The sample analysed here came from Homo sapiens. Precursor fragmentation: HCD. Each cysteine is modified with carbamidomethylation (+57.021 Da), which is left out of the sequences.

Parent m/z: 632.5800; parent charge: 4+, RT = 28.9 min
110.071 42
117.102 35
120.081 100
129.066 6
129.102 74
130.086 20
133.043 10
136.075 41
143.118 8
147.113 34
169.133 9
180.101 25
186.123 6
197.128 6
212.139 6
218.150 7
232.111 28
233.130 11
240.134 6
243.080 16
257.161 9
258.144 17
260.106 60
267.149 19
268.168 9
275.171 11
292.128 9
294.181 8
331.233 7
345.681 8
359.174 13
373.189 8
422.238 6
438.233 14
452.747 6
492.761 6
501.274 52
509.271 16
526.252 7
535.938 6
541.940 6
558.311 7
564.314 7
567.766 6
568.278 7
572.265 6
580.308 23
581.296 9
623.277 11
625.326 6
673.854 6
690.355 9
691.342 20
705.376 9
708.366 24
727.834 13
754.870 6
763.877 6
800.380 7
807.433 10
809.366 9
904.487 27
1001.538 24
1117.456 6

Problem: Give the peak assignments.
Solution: 147.113 y1 | 275.171 y2 | 438.233 y3 | 509.271 y4 | 580.308 y5 | 708.366 y6 | 807.433 y7 | 904.487 y8 | 452.747 y8^2 | 1001.538 y9 | 501.274 y9^2 | 625.326 y11^2 | 260.106 b2 | 359.174 b3 | 763.877 b13^2 | 541.940 b14^3 | 129.102 y1-H2O | 130.086 y1-NH3 | 257.161 y2-H2O | 258.144 y2-NH3 | 691.342 y6-NH3 | 492.761 y9-NH3^2 | 754.870 b13-H2O^2 | 232.111 a2 | 169.133 int. PV-CO | 186.123 int. GK | 197.128 int. PV | 292.128 int. YQ | 294.181 int. PPV | 373.189 int. CVL | 422.238 int. PPVQ | 564.314 int. PPVQAA | 110.071 imm H | 120.081 imm F | 133.043 imm C(cam) | 136.075 imm Y

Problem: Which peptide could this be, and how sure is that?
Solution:
1. VCVLAHHFGKEFTPPVQAAYQK [99%]

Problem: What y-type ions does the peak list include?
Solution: y1, y2, y3, y4, y5, y6, y7, y8, y9 and y11.

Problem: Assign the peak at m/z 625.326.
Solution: The ion at m/z 625.326 is y11^2, corresponding to the last 11 residues (FTPPVQAAYQK), charge 2+.

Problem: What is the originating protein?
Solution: Hemoglobin subunit beta (HBB, P68871), residues 112 to 133.